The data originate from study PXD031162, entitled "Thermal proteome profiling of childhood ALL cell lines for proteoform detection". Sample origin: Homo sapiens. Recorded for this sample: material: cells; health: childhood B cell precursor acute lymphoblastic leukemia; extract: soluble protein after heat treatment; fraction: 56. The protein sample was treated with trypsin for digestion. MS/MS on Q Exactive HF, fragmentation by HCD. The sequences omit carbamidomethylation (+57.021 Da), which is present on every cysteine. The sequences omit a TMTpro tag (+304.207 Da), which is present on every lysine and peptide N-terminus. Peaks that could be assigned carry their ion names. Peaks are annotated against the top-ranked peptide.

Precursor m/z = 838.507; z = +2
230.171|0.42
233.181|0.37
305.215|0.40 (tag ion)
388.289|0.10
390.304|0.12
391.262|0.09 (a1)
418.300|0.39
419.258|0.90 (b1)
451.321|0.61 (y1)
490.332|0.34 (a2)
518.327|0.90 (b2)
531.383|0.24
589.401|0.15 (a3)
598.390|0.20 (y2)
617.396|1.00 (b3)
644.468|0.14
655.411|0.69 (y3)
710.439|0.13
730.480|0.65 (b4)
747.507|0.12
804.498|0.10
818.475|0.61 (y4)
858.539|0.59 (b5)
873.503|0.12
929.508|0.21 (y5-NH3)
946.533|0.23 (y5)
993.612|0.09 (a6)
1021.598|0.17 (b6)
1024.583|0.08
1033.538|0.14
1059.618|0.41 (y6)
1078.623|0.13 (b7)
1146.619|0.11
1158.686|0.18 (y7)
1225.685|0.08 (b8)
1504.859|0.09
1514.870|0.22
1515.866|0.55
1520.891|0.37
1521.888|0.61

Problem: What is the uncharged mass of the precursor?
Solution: With 1.00728 as the proton mass, (m/z − 1.00728) × 2 = 1674.999 Da.

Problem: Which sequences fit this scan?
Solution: NVVLQYGFK
Conf.: 99%
Alternatives: nothing close

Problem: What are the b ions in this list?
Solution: b1, b2, b3, b4, b5, b6, b7 and b8.